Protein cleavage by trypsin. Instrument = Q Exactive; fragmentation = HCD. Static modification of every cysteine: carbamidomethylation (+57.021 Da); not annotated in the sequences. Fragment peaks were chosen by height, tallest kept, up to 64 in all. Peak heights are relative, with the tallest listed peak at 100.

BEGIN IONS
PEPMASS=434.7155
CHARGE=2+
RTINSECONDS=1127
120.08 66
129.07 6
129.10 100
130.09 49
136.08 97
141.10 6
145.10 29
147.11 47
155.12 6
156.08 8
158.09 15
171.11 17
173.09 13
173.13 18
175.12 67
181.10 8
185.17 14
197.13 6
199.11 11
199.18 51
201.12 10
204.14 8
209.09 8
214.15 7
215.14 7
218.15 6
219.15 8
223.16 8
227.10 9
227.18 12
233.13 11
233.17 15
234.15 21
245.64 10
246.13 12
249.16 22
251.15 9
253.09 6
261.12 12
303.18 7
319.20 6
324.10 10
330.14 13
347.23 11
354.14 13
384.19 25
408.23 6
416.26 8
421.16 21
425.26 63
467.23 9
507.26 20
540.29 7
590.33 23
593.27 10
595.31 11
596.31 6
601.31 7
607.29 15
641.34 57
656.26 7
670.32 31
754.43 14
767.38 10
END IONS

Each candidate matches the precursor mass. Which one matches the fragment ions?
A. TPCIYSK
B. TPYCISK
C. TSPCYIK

Selected: B, TPYCISK. Number of matched b and y ions: 6 for A, 8 for B and 3 for C.

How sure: very strong
Ions assigned: 129.10: y1-18; 136.08: imm(Y); 130.09: y1-17; 147.11: y1; 670.32: y5; 384.19: y6^2+; 234.15: y2; 421.16: PYC internal; 507.26: y4; 171.11: a2; 347.23: y3; 199.11: b2; 767.38: y6; 181.10: b2-18